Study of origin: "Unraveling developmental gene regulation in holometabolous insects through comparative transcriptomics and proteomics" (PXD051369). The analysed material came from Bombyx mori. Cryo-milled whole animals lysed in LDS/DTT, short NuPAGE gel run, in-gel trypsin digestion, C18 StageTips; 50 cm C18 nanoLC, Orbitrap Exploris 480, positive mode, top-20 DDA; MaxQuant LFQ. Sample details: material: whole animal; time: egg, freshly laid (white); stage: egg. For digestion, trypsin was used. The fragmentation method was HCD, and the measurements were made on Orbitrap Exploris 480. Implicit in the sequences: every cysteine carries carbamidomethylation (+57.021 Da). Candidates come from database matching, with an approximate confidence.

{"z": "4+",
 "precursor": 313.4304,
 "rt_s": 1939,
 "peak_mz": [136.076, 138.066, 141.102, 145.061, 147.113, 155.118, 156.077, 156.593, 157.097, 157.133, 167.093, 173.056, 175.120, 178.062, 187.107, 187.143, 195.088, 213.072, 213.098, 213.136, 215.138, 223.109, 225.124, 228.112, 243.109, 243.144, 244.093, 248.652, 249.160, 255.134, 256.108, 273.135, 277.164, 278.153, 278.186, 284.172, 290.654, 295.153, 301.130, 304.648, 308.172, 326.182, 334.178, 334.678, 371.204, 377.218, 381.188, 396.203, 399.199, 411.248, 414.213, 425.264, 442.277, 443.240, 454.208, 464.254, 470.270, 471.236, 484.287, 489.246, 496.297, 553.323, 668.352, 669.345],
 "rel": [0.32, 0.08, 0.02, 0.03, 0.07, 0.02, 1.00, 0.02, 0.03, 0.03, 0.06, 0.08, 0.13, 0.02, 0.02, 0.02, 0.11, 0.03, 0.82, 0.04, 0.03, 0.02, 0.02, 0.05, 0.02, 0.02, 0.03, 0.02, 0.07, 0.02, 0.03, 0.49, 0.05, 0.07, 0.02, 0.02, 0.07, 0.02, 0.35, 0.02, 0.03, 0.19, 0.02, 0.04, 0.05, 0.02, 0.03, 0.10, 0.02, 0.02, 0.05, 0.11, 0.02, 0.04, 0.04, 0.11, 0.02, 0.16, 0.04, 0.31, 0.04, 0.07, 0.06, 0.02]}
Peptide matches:
  LKAGGGVDGAIHR, probability 0.90
PTMs: none
Elemental formula: C53H91N19O16
Calculated monoisotopic mass: 1249.6891 Da
Precursor mass error: +2.7 ppm
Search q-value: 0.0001
Precursor neutral mass: 1249.692 Da
Ion assignments: 175.120 y1, 425.264 y3, 553.323 y5, 668.352 y6, 277.164 y5^2, 334.678 y6^2, 496.297 y4, 213.136 y3^2, 484.287 b6, 156.593 y2^2, 248.652 y4^2, 470.270 b11^2, 295.153 y2-NH3